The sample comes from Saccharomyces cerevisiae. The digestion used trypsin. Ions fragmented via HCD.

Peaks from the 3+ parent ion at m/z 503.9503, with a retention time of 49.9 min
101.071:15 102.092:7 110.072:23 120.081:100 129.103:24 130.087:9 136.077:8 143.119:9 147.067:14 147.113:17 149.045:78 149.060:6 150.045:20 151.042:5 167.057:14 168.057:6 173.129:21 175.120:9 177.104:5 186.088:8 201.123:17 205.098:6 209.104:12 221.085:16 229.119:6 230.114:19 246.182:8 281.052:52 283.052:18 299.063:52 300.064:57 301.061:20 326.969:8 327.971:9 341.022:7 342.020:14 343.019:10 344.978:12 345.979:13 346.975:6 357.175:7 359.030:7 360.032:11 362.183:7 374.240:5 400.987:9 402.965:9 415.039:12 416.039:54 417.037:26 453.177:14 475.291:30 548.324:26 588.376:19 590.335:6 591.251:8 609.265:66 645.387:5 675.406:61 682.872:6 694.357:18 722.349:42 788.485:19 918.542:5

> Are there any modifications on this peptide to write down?
Yes. What should be reported: deamidation on N3.

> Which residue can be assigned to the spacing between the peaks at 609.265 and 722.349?
The distance between the peaks is 113.084, which fits the residue mass of leucine or isoleucine (L/I), 113.084.

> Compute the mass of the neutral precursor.
Taking the proton mass 1.00728 off the m/z and then multiplying by 3 gives 1508.829 Da.

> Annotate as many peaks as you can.
y1 (147.113), y2 (246.182), y3 (374.240), y4 (475.291), y5 (588.376), y6 (675.406), y7 (788.485), b2 (209.104), b4 (453.177), b6 (609.265), b7 (722.349), y1-H2O (129.103), y1-NH3 (130.087), b6-H2O (591.251), a7 (694.357), imm Q (101.071), imm H (110.072)

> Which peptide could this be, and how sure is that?
* HAN(+0.98)EVGLLSITQVK [95%]

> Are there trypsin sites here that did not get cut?
It has none.